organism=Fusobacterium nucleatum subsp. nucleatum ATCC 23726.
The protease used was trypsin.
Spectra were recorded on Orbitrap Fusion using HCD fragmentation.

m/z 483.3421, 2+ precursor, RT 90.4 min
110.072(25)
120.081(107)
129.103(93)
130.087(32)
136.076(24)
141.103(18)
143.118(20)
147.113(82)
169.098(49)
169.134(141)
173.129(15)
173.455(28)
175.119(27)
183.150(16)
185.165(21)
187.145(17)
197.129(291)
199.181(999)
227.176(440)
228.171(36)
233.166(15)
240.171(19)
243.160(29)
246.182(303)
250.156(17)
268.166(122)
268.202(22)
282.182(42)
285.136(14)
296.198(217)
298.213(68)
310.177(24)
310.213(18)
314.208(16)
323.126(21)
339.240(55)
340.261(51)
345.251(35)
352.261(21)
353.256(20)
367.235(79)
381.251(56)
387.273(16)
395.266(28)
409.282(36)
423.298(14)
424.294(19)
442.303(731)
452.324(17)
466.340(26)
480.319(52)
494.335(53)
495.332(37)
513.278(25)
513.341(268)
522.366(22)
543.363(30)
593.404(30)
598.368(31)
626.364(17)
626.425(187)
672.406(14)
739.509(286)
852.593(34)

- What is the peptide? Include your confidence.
  IILLAPVVK
P(correct): 99%
Also possible: -

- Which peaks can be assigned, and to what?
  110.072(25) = ?
120.081(107) = ?
129.103(93) = y1-18
130.087(32) = y1-17
136.076(24) = ?
141.103(18) = int. AP-28
143.118(20) = ?
147.113(82) = y1
169.098(49) = int. AP
169.134(141) = int. PV-28
173.129(15) = ?
173.455(28) = ?
175.119(27) = ?
183.150(16) = ?
185.165(21) = ?
187.145(17) = ?
197.129(291) = int. PV
199.181(999) = a2
227.176(440) = b2
228.171(36) = y2-18
233.166(15) = ?
240.171(19) = ?
243.160(29) = ?
246.182(303) = y2
250.156(17) = ?
268.166(122) = int. APV
268.202(22) = ?
282.182(42) = int. LAP
285.136(14) = ?
296.198(217) = int. PVV
298.213(68) = int. LLA
310.177(24) = ?
310.213(18) = ?
314.208(16) = ?
323.126(21) = ?
339.240(55) = ?
340.261(51) = b3
345.251(35) = y3
352.261(21) = ?
353.256(20) = ?
367.235(79) = int. APVV
381.251(56) = int. LAPV
387.273(16) = ?
395.266(28) = int. LLAP
409.282(36) = ?
423.298(14) = ?
424.294(19) = y4-18
442.303(731) = y4
452.324(17) = ?
466.340(26) = ?
480.319(52) = ?
494.335(53) = ?
495.332(37) = ?
513.278(25) = ?
513.341(268) = y5
522.366(22) = ?
543.363(30) = ?
593.404(30) = ?
598.368(31) = ?
626.364(17) = ?
626.425(187) = y6
672.406(14) = ?
739.509(286) = y7
852.593(34) = y8

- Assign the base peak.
  The ion observed at m/z 199.181 is a2. It represents the first 2 residues (II), charge 1+, minus CO.

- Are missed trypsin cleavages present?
  Zero.

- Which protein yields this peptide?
  UvrABC system protein A (uvrA, D5RCJ7), residues 165 to 173.